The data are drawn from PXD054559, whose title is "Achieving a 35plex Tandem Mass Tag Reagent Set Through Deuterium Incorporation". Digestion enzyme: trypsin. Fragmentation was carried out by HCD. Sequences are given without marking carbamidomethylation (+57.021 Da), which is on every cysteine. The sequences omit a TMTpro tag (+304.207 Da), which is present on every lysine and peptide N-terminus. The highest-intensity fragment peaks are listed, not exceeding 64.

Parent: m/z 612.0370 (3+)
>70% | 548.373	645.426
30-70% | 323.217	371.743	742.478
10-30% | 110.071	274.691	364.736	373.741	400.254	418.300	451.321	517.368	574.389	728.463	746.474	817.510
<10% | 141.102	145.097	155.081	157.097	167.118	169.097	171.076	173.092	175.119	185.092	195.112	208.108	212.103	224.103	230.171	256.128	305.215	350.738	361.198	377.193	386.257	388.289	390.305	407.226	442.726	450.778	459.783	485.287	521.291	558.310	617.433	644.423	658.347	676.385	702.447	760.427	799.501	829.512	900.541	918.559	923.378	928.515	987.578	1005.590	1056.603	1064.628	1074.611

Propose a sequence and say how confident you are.
LVGATATSSPPPK
How sure: 0.99

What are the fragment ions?
145.097 int AT-CO | 155.081 int AT-H2O | 157.097 int VG | 167.118 int PP-CO | 173.092 int AT | 185.092 int SP | 195.112 int PP | 274.691 y_2++ | 305.215 whole tag | 323.217 y_3++ | 371.743 y_4++ | 390.305 a_1 | 418.300 b_1 | 451.321 y_1 | 517.368 b_2 | 548.373 y_2 | 574.389 b_3 | 617.433 a_4 | 645.426 b_4 | 728.463 b_5-H2O | 742.478 y_4 | 746.474 b_5 | 799.501 b_6-H2O | 817.510 b_6 | 829.512 y_5 | 900.541 b_7-H2O | 918.559 b_7 | 987.578 b_8-H2O | 1005.590 b_8 | 1074.611 b_9-H2O